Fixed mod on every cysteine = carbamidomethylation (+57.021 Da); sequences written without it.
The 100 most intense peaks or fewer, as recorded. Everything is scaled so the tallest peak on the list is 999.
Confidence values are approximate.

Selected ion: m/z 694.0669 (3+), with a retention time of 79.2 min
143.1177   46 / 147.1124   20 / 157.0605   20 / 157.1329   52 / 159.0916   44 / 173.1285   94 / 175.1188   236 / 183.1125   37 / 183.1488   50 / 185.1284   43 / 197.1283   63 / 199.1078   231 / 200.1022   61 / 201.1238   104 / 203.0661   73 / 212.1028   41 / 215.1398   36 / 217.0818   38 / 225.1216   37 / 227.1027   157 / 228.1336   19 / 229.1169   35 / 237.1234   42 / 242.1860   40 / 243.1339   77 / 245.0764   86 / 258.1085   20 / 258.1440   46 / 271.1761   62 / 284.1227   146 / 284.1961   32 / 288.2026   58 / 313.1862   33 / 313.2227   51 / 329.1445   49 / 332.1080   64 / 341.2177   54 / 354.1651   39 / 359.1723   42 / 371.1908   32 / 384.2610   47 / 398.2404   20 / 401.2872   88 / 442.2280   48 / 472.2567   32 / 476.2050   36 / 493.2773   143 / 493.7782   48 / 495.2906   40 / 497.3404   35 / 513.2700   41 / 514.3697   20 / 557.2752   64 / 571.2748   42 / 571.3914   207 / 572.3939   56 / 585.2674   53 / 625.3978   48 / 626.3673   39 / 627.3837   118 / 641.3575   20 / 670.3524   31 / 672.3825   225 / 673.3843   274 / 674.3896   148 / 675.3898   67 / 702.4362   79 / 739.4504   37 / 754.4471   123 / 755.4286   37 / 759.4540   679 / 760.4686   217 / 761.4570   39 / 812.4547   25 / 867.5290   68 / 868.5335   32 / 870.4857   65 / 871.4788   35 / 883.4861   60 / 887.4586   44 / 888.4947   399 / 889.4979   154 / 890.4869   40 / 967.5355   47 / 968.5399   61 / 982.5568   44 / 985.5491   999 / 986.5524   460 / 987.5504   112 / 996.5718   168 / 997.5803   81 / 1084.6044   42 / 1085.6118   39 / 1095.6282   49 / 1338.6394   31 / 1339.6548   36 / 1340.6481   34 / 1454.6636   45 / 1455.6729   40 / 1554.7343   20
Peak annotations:
* 175.1188 = y1
* 288.2026 = y2
* 401.2872 = y3
* 514.3697 = y4
* 571.3914 = y5
* 702.4362 = y6
* 759.4540 = y7
* 888.4947 = y8
* 985.5491 = y9
* 493.2773 = y9++
* 242.1860 = b2
* 313.2227 = b3
* 497.3404 = b5
* 625.3978 = b6
* 754.4471 = b7
* 867.5290 = b8
* 996.5718 = b9
* 271.1761 = y2-NH3
* 384.2610 = y3-NH3
* 870.4857 = y8-H2O
* 967.5355 = y9-H2O
* 157.1329 = int(AI-CO)
* 185.1284 = int(AI)
* 197.1283 = int(VP)
* 199.1078 = int(PE-CO)
* 200.1022 = int(AQ)
* 201.1238 = int(EV-CO)
* 215.1398 = int(EL-CO)
* 225.1216 = int(EL-H2O)
* 227.1027 = int(PE)
* 229.1169 = int(EV)
* 243.1339 = int(EL)
* 258.1085 = int(QE)
* 284.1227 = int(PEG)
* 284.1961 = int(GLI)
* 313.1862 = int(IAQ)
* 329.1445 = int(AQE)
* 359.1723 = int(GMGL)
* 371.1908 = int(QEL)
* 442.2280 = int(IAQE)
* 585.2674 = int(PEGMGL)
* 493.7782 = y9++ isotope
* 572.3939 = y5 isotope
* 868.5335 = b8 isotope
* 889.4979 = y8 isotope
* 986.5524 = y9 isotope
* 987.5504 = y9 2nd isotope
* 997.5803 = b9 isotope
Sequence: LKAIAQELEVPEGMGLIIR
How sure: high
Mods: none
Error: +1.3 ppm
Bonds covered: 16 of 18
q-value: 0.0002
Observed mass: 2079.179 Da
Stretches of unproven order: L1-K2, I4-A5

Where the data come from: The sample analysed here came from Hyphomicrobium sp. MC8b. The sample: strain: MC8b; material: cells; medium: mineral minimal medium; time: exponential phase; genome: PRJEB40967. The protease used was trypsin. Recorded on Q Exactive HF.